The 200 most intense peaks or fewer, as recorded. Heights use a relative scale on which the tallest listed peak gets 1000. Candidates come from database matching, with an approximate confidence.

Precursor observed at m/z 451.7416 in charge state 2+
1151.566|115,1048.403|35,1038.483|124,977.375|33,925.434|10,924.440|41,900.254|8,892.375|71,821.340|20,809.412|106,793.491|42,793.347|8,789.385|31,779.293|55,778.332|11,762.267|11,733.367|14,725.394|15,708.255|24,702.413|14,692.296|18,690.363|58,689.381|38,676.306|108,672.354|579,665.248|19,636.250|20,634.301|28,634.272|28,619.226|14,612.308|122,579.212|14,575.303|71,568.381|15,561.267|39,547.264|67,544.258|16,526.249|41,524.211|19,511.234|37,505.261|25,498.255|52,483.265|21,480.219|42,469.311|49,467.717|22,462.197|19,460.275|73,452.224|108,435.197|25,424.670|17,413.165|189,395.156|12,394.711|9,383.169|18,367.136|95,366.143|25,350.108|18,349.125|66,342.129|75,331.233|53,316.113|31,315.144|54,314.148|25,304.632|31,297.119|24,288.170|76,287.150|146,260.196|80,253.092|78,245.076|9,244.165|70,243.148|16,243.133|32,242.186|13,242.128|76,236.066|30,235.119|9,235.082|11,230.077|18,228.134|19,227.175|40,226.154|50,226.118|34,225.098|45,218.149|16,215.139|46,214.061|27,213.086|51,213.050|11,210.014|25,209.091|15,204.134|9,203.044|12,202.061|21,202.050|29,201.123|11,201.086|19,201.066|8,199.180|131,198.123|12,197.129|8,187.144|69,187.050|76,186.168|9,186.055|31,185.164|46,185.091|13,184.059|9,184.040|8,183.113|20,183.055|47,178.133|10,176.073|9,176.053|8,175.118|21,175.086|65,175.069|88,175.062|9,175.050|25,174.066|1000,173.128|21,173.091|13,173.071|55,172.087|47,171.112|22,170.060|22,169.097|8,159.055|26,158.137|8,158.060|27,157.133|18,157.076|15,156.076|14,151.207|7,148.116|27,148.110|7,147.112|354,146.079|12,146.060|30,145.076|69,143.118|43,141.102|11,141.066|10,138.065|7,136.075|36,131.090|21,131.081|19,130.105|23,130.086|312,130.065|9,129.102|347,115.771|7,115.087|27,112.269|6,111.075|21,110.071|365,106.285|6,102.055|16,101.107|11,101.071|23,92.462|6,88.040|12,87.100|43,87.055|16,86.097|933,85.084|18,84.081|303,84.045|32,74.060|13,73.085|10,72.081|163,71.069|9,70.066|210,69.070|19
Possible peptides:
1. ILEAGM(+15.99)PR [toss-up]
2. ILEAGMP(+15.99)R [long shot]
Precursor neutral mass: 901.469 Da
Peak labels (first sequence):
70.066,imm. P
71.069,imm. P isotope
84.045,imm. E-H2O
86.097,imm. L/I
87.100,imm. L/I isotope
102.055,imm. E
175.118,y(1)
199.180,a(2)
227.175,b(2)
483.265,y(5)-CH4SO
547.264,y(5)
612.308,y(6)-CH4SO
676.306,y(6)
725.394,y(7)-CH4SO
789.385,y(7)

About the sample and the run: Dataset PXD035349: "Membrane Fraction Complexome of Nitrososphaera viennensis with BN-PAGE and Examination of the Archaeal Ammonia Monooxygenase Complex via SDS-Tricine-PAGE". organism=Nitrososphaera viennensis EN76. Experimental condition: strain: EN76; material: membrane fraction; medium: freshwater medium with ammonium chloride and pyruvate; setting: continuous bioreactor culture; extract: n-dodecyl-beta-D-maltoside solubilised membrane proteins, gel bands. Proteins were subjected to digestion with trypsin. Instrument = Q Exactive HF. Fragments with a clear isotope pattern were recalculated as singly charged ions.